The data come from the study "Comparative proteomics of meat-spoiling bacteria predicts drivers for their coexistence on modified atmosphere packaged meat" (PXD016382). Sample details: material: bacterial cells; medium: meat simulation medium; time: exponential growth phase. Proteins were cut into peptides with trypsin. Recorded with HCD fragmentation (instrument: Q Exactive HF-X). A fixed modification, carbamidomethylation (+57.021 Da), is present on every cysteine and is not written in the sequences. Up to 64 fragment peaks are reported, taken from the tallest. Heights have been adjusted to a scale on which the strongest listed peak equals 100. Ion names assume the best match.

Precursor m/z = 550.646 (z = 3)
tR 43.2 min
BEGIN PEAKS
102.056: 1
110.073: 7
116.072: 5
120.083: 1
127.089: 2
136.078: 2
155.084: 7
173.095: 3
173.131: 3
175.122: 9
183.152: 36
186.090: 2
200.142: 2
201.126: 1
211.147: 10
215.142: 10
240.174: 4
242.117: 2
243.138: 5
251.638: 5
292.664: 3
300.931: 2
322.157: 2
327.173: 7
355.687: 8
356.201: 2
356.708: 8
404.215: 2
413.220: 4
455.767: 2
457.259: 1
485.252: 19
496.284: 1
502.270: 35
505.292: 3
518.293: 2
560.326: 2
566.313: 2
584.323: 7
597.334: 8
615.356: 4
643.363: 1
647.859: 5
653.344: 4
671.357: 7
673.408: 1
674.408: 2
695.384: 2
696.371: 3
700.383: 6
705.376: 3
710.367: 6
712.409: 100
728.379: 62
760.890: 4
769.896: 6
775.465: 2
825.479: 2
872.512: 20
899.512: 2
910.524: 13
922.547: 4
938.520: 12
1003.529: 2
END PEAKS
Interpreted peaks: 175.122 [y1] | 502.270 [y4] | 251.638 [y4^2] | 615.356 [y5] | 712.409 [y6] | 356.708 [y6^2] | 922.547 [y8] | 647.859 [y12^2] | 485.252 [b5] | 584.323 [b6] | 292.664 [b6^2] | 671.357 [b7] | 728.379 [b8] | 413.220 [b9^2] | 938.520 [b10] | 518.293 [b11^2] | 695.384 [y6-NH3] | 566.313 [b6-H2O] | 653.344 [b7-H2O] | 327.173 [b7-H2O^2] | 710.367 [b8-H2O] | 355.687 [b8-H2O^2] | 404.215 [b9-H2O^2] | 457.259 [a5] | 643.363 [a7] | 700.383 [a8] | 910.524 [a10] | 127.089 [int. GP-CO] | 155.084 [int. GP] | 183.152 [int. PI-CO] | 211.147 [int. PI] | 242.117 [int. SGP] | 102.056 [E immonium]
Candidate: RAGAEVSGPIPLPTER
Assignment confidence: very high, 99%
Formula: C71H120N22O23
Calculated mass: 1648.8897 Da
Bonds covered: 10 of 15
Protein: Small ribosomal subunit protein uS10 (rpsJ, A0A1D2KGY6)
Taxon: Brochothrix thermosphacta
Measured neutral mass: 1648.916 Da
Stretches of unproven order: R1-A4, P13-E15